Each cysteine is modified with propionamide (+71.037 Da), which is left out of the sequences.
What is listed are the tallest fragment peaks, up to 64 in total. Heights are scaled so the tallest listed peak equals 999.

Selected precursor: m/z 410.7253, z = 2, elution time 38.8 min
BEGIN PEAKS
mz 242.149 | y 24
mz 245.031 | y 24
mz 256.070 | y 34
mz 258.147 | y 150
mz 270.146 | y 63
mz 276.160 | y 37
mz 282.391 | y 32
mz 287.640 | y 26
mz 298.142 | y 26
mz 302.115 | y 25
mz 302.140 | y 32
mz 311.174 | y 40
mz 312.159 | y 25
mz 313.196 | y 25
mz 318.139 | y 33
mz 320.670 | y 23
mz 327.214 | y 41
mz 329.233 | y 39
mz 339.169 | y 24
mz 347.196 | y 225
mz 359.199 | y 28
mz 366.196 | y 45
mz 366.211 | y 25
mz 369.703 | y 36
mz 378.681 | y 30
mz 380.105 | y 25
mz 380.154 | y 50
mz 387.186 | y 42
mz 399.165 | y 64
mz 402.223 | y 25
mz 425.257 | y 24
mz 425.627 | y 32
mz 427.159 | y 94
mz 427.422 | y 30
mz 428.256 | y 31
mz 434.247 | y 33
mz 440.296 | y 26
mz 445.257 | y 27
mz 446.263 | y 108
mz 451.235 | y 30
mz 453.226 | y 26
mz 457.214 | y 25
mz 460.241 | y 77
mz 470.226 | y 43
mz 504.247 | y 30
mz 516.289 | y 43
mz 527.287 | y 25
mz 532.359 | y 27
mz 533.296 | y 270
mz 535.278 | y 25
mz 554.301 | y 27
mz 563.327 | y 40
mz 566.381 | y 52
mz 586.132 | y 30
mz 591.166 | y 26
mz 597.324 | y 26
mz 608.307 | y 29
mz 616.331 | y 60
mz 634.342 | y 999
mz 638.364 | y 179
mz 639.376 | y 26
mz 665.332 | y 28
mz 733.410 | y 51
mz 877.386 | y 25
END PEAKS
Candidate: SVTSVAEK, high, 99%
PTMs: none | Formula: C34H61N9O14 | Error: +2.7 ppm | From protein: Gamma-synuclein (SNCG, O76070) | Protein positions: 51-58 | Species: Homo sapiens | Specificity: one end was not made by the enzyme | Order not shown by the fragments: E7-K8
Matched peaks: y2 +EK at 276.160, y3 +A at 347.196, y4 +V at 446.263, y5 +S at 533.296, y6 +T at 634.342, y7 +V at 733.410, y2-18 at 258.147, y4-18 at 428.256, y6-18 at 616.331, b3-18 at 270.146, b6-18 at 527.287, int(SVAE) at 387.186

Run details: This one is from Homo sapiens. Conditions of this sample: material: cerebral cortex; clinical group: chronic traumatic encephalopathy; extract: sarkosyl-insoluble fraction. The proteins were cleaved with trypsin. These spectra were measured on timsTOF Pro.